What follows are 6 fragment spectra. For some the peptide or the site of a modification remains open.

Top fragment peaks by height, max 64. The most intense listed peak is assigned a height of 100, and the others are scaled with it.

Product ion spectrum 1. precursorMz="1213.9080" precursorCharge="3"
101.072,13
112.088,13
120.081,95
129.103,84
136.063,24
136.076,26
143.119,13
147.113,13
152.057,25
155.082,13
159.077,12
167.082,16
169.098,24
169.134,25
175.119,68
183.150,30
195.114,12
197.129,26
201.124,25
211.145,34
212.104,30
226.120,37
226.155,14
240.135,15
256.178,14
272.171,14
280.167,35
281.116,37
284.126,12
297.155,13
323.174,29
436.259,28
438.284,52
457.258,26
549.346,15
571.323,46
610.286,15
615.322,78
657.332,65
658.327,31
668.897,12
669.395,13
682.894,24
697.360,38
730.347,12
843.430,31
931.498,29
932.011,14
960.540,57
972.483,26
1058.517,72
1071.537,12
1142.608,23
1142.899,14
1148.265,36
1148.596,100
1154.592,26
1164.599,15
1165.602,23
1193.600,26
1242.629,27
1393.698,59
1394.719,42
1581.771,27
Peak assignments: {"Imm-R-NH3": 112.088, "b2-NH3++": 120.081, "y1": 175.119, "internal GPA": 226.120, "b2": 256.178, "internal PGPA": 323.174, "b4-H3PO4": 438.284, "y4": 457.258, "y6": 615.322, "y14++": 697.360, "y7": 730.347, "y8": 843.430, "y9": 972.483, "b9-H3PO4": 1058.517, "y10": 1071.537, "y24++": 1193.600, "y14": 1393.698, "y16": 1581.771}
Interpretation: RVS(ph)LPRAES(ph)PPPLPGIDDGMPGPAVELDASPANR via the M+1 peak - probable
Mods: phosphorylation on S3 and phosphorylation on S9 | Formula: C150H246N44O55P2S | Calculated mass: 3637.7001 Da

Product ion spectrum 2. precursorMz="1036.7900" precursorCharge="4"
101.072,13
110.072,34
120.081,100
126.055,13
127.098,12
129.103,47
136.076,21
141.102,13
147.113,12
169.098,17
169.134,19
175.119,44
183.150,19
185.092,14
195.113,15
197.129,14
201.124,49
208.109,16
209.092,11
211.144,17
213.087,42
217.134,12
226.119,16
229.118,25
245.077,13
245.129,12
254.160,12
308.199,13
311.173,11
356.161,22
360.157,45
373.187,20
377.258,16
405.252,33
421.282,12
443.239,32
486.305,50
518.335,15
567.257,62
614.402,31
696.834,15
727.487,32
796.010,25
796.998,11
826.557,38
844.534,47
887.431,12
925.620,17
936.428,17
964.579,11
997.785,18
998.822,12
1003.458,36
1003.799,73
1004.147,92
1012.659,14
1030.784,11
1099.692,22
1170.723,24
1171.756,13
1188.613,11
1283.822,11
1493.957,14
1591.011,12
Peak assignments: {"a1": 101.072, "Imm-H": 110.072, "Imm-F": 120.081, "Imm-Y": 136.076, "internal AP-CO": 141.102, "internal AP": 169.098, "internal PV-CO": 169.134, "y1": 175.119, "internal PL-CO": 183.150, "internal PS": 185.092, "internal PP": 195.113, "internal PV": 197.129, "internal SL": 201.124, "b2-H2O": 208.109, "b2-NH3": 209.092, "internal PL": 211.144, "internal PD": 213.087, "internal PF-CO": 217.134, "b2": 226.119, "internal PF": 245.129, "internal PPL": 308.199, "internal PVN": 311.173, "b3-NH3": 356.161, "internal FPD": 360.157, "b3": 373.187, "internal PPPL": 405.252, "internal PPLI": 421.282, "y4": 486.305, "internal PPPLI": 518.335, "b5-H2O": 567.257, "y5": 614.402, "y6": 727.487, "y15++": 796.010, "y7": 826.557, "y16++": 844.534, "y8": 925.620, "y9": 1012.659, "y10": 1099.692, "y11": 1170.723, "y12": 1283.822, "y14": 1493.957, "y15": 1591.011}
Interpretation: QPFPDPPSAQYSLVDHQS(ph)PVNAPPPLIASSVVLKPITR via the M+1 peak - possible / QPFPDPPSAQYS(ph)LVDHQSPVNAPPPLIASSVVLKPITR via the M+1 peak - unlikely / QPFPDPPS(ph)AQYSLVDHQSPVNAPPPLIASSVVLKPITR via the M+1 peak - unlikely
The fragments leave the site open.

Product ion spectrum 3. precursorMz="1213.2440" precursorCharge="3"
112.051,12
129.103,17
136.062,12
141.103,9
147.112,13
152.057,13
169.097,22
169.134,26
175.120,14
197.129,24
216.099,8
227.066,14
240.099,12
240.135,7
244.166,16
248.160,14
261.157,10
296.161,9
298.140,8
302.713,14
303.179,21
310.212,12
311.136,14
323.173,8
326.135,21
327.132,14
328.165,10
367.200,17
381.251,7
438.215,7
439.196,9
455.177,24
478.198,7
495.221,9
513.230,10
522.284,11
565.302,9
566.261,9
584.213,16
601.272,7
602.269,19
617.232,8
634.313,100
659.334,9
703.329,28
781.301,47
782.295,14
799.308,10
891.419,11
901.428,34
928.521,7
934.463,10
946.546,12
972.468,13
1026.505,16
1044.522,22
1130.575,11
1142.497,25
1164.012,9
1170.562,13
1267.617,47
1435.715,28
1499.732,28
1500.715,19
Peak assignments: {"y1-H2O": 129.103, "y1": 147.112, "b3-H2O": 240.135, "y2": 248.160, "internal PTP": 296.161, "internal PVI": 310.212, "internal PND": 327.132, "internal APPT": 367.200, "internal PVIA": 381.251, "b6-H2O": 513.230, "internal PPTAPT": 565.302, "b7": 602.269, "y12++": 634.313, "y6": 703.329, "y8": 901.428, "y9": 972.468, "y11": 1170.562, "y12": 1267.617, "y14": 1435.715}
Interpretation: SLGDASAPATS(ph)PTPDSGSPVIAAAPAPPTAPTPNDETK via the M+1 peak - unlikely / SLGDASAPATSPT(ph)PDSGSPVIAAAPAPPTAPTPNDETK via the M+1 peak - unlikely / SLGDASAPATSPTPDSGS(ph)PVIAAAPAPPTAPTPNDETK via the M+1 peak - unlikely / SLGDASAPAT(ph)SPTPDSGSPVIAAAPAPPTAPTPNDETK via the M+1 peak - unlikely
The fragments leave the site open.

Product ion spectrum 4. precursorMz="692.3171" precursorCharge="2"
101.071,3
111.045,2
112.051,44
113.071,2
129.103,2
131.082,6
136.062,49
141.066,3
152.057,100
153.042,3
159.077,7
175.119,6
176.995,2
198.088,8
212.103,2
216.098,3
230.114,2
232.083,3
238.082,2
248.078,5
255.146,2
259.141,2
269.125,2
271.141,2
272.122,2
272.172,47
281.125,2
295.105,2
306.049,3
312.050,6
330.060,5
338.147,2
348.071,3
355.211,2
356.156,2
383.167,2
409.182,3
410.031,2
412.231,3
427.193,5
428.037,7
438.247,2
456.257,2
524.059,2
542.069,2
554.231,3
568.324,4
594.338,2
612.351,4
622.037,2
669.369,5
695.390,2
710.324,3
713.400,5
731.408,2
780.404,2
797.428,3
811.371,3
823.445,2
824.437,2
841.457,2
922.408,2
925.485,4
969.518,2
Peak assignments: {"Imm-Q": 101.071, "a2": 131.082, "b2-H2O": 141.066, "b2": 159.077, "y1": 175.119, "b3-H2O": 198.088, "internal TGA-H2O": 212.103, "b3": 216.098, "internal TGA": 230.114, "y2-NH3": 255.146, "y2": 272.172, "y3-H3PO4": 355.211, "b5-H2O": 356.156, "b6-H2O": 427.193, "y4-H3PO4": 456.257, "y4": 554.231, "y6-H3PO4": 612.351, "y6": 710.324, "y7-H3PO4": 713.400, "y7": 811.371, "y8-H3PO4": 841.457, "y8-NH3": 922.408, "y10-H3PO4": 969.518}
Interpretation: GTGTGAQTGVTT(ph)PR - probable
Mods: phosphorylation on T12 | Formula: C52H91N18O24P | Calculated mass: 1382.6191 Da

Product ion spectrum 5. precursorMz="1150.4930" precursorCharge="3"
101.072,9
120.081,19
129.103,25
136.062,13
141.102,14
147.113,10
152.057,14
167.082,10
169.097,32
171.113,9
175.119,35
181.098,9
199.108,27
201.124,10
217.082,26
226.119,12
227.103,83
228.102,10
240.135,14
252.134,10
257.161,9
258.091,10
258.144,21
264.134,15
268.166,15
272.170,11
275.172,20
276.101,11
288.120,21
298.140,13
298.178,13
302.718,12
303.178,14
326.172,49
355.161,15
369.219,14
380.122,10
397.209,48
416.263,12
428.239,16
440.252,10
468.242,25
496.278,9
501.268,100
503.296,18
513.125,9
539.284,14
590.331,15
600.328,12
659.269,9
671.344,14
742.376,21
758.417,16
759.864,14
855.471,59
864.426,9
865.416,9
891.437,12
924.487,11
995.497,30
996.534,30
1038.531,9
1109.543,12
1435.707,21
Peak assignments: {"Imm-Q": 101.072, "Imm-F": 120.081, "y1": 175.119, "b2": 217.082, "y2": 303.178, "y3": 416.263, "y8++": 428.239, "y4": 503.296, "b4": 513.125, "y5": 590.331, "b6-H3PO4": 659.269, "y7": 758.417, "y8": 855.471, "y9-H3PO4": 924.487, "y10-H3PO4": 1038.531}
Interpretation: TDT(ph)DPFGPDDSLTGSAILGGAQDNS(ph)PPASSLQR via the M+2 peak - possible / T(ph)DTDPFGPDDSLTGSAILGGAQDNS(ph)PPASSLQR via the M+2 peak - unlikely / TDTDPFGPDDS(ph)LTGSAILGGAQDNS(ph)PPASSLQR via the M+2 peak - unlikely
The fragments leave the site open.

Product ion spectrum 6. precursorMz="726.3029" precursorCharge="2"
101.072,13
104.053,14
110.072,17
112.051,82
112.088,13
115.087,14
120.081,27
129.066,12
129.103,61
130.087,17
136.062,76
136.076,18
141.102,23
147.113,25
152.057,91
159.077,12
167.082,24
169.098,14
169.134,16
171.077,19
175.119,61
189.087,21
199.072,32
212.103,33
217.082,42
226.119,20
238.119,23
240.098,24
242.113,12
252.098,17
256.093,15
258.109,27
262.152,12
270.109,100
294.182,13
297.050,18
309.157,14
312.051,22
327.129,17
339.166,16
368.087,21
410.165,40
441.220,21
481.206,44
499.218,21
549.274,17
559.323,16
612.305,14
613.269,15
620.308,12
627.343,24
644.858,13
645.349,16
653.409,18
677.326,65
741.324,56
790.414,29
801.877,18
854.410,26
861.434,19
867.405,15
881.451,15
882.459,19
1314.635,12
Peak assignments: {"Imm-M": 104.053, "Imm-F": 120.081, "y1-H2O": 129.103, "y1-NH3": 130.087, "y1": 147.113, "b2-H3PO4": 199.072, "internal EAG-H2O": 240.098, "internal EAG": 258.109, "b3-H3PO4": 270.109, "y2": 294.182, "b2": 297.050, "b4-H3PO4": 327.129, "b3": 368.087, "y3": 441.220, "b6-H3PO4": 499.218, "b7-H3PO4": 612.305, "y5": 613.269, "y6-CH4SO": 620.308, "y7-CH4SO": 677.326, "y7": 741.324, "y8-CH4SO": 790.414, "y8": 854.410}
Interpretation: S(ph)EAGTAIGAGDM(ox)FK via the M+1 peak - probable / SEAGT(ph)AIGAGDM(ox)FK via the M+1 peak - unlikely
The fragments leave the site open.
Mods: phosphorylation on S1 and oxidation on M12 | Formula: C57H92N15O25PS | Calculated mass: 1449.5847 Da

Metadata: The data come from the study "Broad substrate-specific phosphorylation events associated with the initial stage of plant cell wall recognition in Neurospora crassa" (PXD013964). The sample was sourced from Neurospora crassa. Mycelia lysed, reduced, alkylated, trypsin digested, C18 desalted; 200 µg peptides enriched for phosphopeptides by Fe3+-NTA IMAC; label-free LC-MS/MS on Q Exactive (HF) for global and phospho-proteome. The protease here was trypsin.